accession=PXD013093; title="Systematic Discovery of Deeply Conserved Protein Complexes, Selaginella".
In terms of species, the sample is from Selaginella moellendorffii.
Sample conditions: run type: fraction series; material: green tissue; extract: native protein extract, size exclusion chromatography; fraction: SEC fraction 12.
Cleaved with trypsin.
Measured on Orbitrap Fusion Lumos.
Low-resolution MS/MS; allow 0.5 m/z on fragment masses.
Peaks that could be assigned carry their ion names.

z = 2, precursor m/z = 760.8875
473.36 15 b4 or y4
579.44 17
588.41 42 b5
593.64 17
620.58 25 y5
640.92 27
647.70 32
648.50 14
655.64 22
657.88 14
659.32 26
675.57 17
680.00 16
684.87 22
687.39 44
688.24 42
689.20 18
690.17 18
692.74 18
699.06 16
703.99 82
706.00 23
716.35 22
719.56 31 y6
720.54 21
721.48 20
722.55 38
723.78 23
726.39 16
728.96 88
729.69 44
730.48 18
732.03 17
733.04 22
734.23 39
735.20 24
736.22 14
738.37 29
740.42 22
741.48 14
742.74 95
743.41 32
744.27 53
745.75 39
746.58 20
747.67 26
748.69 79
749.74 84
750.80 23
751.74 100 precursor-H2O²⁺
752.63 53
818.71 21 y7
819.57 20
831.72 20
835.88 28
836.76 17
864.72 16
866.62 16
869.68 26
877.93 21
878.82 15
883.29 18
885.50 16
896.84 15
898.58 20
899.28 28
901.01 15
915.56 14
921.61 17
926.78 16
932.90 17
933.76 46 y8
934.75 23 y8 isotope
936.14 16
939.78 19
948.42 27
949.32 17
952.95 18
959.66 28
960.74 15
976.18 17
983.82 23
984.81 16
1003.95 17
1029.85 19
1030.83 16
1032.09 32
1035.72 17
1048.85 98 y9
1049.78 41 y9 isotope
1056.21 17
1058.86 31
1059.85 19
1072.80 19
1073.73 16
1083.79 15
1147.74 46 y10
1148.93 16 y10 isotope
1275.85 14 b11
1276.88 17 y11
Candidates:
1. FPEVDDVVM[+15.9949]VQVK [99%]
Mods: oxidation on M9
Formula: C68H109N15O22S
Explained intensity: 19%
Backbone bonds with an ion: 8 of 12
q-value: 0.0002
Neutral mass: 1519.760 Da